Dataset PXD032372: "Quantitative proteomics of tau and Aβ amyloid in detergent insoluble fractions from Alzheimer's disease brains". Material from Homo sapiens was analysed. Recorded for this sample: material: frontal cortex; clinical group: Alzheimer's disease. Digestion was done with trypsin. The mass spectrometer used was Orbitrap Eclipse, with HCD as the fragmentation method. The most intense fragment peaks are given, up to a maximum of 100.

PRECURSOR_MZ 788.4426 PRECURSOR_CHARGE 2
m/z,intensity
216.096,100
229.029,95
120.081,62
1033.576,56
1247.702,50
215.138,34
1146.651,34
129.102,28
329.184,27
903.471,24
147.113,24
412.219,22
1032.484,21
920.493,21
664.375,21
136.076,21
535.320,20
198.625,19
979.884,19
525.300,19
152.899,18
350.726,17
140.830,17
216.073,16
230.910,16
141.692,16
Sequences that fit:
1. SQLTLLQQELFQK (prob. 99%)
Modified residues: none
Calculated monoisotopic mass: 1574.8668 Da
Precursor error: +2.4 ppm
Bond coverage: 8 of 12
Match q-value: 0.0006
Protein: Kinase non-catalytic C-lobe domain-containing protein 1 (KNDC1, Q76NI1)
Cleavage: one end was not made by the enzyme
Assigned peaks: 216.096 = b2, 120.081 = immonium F, 1033.576 = y8, 1247.702 = y10, 215.138 = LT internal, 1146.651 = y9, 129.102 = y1-H2O, 329.184 = b3, 903.471 = y7-NH3, 147.113 = y1, 412.219 = b4-H2O, 920.493 = y7, 664.375 = y5, 535.320 = y4, 525.300 = b5-H2O